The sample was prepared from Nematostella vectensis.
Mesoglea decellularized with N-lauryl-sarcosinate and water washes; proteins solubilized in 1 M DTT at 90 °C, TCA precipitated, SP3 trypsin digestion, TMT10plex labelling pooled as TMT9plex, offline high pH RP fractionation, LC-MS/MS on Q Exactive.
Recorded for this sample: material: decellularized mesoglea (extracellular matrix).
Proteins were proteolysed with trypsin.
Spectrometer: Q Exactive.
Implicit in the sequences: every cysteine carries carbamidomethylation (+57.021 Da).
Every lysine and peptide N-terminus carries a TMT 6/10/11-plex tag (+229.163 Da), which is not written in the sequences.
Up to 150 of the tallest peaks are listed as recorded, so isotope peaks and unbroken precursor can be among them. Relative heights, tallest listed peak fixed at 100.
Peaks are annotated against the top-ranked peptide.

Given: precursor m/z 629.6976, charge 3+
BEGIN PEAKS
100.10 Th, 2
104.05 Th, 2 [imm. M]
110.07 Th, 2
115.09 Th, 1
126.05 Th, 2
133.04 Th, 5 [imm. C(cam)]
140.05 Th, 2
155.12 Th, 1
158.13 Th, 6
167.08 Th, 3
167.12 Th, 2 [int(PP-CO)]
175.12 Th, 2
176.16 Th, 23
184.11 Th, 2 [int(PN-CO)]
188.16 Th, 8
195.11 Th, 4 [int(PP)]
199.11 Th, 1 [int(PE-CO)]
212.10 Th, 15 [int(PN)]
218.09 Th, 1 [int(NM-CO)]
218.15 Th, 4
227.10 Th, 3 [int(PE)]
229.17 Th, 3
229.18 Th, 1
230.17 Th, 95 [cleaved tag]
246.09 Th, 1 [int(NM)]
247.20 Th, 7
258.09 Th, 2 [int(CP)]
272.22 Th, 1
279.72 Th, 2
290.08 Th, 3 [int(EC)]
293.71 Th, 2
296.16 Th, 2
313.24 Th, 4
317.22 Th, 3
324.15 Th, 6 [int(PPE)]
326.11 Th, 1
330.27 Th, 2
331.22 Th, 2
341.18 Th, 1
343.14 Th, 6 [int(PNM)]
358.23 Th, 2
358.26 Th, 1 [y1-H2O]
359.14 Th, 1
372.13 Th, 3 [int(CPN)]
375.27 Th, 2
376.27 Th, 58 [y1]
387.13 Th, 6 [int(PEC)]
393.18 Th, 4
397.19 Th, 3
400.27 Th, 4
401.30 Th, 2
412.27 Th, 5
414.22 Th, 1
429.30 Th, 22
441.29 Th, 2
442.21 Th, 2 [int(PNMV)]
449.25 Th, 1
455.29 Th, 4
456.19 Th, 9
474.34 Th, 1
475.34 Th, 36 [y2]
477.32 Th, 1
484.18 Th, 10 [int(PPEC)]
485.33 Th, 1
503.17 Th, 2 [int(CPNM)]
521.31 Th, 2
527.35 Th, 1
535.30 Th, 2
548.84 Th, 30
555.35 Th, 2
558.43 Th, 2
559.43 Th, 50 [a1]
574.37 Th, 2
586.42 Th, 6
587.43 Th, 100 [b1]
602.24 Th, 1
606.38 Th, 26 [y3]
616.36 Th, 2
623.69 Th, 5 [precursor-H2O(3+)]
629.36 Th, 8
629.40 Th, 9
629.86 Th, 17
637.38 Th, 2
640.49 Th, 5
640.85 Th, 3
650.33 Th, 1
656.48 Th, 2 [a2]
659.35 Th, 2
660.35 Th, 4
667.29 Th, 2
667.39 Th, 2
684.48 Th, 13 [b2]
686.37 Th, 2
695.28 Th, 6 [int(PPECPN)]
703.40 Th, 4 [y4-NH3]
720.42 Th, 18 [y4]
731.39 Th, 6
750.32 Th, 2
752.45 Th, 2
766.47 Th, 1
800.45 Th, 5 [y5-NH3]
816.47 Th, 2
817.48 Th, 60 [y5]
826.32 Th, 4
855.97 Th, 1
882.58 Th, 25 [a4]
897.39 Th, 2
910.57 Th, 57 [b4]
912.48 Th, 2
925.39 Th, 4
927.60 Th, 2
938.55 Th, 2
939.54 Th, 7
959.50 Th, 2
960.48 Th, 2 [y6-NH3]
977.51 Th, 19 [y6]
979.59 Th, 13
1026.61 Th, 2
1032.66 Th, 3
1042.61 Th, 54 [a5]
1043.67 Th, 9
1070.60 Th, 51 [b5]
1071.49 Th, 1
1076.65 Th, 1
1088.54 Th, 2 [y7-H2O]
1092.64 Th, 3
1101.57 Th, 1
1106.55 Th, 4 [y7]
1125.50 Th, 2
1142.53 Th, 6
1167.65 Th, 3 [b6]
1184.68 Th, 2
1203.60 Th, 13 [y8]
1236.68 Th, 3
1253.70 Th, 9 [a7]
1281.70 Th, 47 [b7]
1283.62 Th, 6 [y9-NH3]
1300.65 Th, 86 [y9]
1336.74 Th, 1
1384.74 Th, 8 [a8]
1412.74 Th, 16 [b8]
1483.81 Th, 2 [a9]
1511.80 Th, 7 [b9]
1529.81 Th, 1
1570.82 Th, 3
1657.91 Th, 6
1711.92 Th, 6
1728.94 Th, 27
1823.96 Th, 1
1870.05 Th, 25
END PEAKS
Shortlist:
1) KPPECPNMVK (confident, 99%)
Modified residues: only the fixed ones
Molecular formula: C75[13C]12H146N17[15N]3O21S2
Calculated mass: 1886.0726 Da
Mass error: -0.9 ppm
Intensity explained: 70%
Backbone bonds with an ion: 9 of 9
From protein: Uncharacterized protein (NEMVEDRAFT_v1g204742, A7S046)
Position in protein: 27-36